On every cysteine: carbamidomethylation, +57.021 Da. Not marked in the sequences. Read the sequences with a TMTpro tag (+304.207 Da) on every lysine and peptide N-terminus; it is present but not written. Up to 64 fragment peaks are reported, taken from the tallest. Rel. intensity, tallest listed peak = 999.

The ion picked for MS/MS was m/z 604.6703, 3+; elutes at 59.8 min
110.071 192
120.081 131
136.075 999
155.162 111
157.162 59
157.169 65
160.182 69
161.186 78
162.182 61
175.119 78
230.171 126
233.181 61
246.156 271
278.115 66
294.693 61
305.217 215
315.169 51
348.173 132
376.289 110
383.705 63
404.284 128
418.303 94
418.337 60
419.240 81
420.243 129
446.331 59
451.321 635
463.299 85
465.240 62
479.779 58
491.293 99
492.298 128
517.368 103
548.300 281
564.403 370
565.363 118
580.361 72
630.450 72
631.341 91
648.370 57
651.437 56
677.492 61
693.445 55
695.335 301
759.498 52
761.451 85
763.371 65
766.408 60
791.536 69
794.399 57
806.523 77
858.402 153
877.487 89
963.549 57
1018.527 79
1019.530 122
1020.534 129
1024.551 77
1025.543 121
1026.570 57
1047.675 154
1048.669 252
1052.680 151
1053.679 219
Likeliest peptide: DQM[+15.9949]YYNLLK, probability 90%
Modified residues: oxidation on M3 | Elemental formula: C70[13C]14H132N14[15N]4O23S | Calculated monoisotopic mass: 1810.9785 Da | Intensity explained: 40% | Bond coverage: 8 of 8 | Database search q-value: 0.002
Fragment ions: {"Imm-Y": 136.08, "intact tag": 305.22, "b(1)+": 420.24, "y(1)+": 451.32, "b(2)+": 548.30, "y(2)+": 564.40, "b(3)-CH4SO+": 631.34, "y(3)+": 677.49, "b(3)+": 695.34, "y(4)+": 791.54, "b(4)-CH4SO+": 794.40, "b(4)+": 858.40}

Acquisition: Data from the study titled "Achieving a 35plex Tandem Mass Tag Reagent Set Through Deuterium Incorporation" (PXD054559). The sample is from Homo sapiens. Digestion enzyme: trypsin. Fragmentation was done with HCD.